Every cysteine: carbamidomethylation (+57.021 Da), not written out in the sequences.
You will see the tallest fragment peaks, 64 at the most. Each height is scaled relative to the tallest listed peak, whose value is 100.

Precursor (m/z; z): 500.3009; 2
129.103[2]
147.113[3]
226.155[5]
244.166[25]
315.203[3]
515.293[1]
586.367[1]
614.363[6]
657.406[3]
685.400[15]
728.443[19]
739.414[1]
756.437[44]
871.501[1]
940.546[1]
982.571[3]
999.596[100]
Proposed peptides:
#1 RLASSVAAPK 0.99
Modified residues: none
Molecular formula: C43H78N14O13
Calculated monoisotopic mass: 998.5873 Da
Backbone bonds with an ion: 5 of 9
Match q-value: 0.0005
Precursor neutral mass: 998.587 Da
Order taken from the database: R1-S5
Peak labels: 999.60 (precursor), 756.44 (b8), 244.17 (y2), 728.44 (a8), 685.40 (b7), 614.36 (b6), 226.16 (y2-18), 315.20 (y3), 657.41 (a7), 147.11 (y1), 129.10 (y1-18), 739.41 (b8-17), 515.29 (b5), 586.37 (a6)

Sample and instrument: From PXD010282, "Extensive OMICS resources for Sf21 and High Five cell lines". The study's record names Spodoptera frugiperda and Trichoplusia ni. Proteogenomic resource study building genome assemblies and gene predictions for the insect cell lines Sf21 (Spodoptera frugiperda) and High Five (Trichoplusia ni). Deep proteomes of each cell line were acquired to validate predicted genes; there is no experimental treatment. Experimental condition: strain: High Five; material: cells; extract: tryptic peptides, high pH reversed-phase prefractionated; method: MaxQuant Andromeda peak list, HCD FTMS. Cleavage enzyme: trypsin. The software merged each recognised isotope cluster into one peak at charge 1.